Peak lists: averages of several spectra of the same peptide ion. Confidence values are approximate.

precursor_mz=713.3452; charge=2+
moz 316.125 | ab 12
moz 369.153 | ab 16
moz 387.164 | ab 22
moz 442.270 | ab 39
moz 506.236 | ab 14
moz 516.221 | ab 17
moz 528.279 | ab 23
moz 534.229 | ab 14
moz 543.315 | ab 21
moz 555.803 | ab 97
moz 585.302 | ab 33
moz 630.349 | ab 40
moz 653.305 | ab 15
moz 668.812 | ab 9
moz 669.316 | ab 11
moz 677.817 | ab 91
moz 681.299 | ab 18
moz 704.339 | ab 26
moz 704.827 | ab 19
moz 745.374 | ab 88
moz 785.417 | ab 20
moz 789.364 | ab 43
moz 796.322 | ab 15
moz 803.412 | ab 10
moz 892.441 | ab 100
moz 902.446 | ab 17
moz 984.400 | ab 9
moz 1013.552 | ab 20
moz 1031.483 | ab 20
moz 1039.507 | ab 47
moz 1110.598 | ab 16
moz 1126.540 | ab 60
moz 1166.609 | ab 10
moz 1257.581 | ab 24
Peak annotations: 316.125 internal PMS, 369.153 b4-H2O, 387.164 b4, 442.270 y4, 506.236 a5, 516.221 b5-H2O, 534.229 b5, 543.315 y5, 630.349 y6, 653.305 a6, 668.812 y12-H2O++, 669.316 y12-H2O++ 13C, 677.817 y12++, 681.299 b6, 704.827 prec-NH3++, 745.374 y7, 796.322 b7, 892.441 y8, 984.400 b9, 1039.507 y9, 1126.540 y10, 1257.581 y11
Match: APMSFFDSTPLGR (confident)
Modifications: none | Formula: C64H96N16O19S | Theoretical neutral mass: 1424.6758 Da | Bonds covered: 9 of 12

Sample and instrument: Sample from Zea mays. The method of fragmentation was CID.